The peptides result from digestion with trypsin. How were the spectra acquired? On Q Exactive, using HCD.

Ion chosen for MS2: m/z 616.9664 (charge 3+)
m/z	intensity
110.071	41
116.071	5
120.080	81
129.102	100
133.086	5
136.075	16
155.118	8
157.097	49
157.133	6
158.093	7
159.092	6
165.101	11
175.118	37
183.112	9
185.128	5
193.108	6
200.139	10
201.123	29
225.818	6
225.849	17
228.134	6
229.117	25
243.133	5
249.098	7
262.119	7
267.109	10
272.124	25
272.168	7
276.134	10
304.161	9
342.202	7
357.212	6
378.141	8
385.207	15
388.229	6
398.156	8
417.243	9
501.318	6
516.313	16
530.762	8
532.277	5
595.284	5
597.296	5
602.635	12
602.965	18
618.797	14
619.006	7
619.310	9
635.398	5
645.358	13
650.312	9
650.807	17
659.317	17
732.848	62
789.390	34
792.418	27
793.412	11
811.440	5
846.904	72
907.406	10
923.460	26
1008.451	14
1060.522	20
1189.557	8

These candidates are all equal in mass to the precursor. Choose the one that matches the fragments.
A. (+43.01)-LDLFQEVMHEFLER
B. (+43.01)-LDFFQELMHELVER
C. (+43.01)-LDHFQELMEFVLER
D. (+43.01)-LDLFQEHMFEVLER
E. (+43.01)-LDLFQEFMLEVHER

D, sequence (+43.01)-LDLFQEHMFEVLER. b and y ions with a match: 15 for A, 8 for B, 10 for C, 18 for D and 14 for E.

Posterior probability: 90%
Fragment matches:
- y1, 175.118
- y2, 304.161
- y3, 417.243
- y4, 516.313
- y5, 645.358
- y6, 792.418
- y7, 923.460
- y8, 1060.522
- y8(2+), 530.762
- y9, 1189.557
- y9(2+), 595.284
- y10(2+), 659.317
- y11(2+), 732.848
- y13(2+), 846.904
- b1, 157.097
- b2, 272.124
- b3, 385.207
- b4, 532.277
- y1-17, 158.093
- y10-18(2+), 650.312
- y10-17(2+), 650.807
- a1, 129.102
- a3, 357.212
- internal DL-28, 201.123
- internal DL, 229.117
- internal LE, 243.133
- internal EH-18, 249.098
- internal EH, 267.109
- internal FQ, 276.134
- internal EVL, 342.202
- imm(H), 110.071
- imm(F), 120.080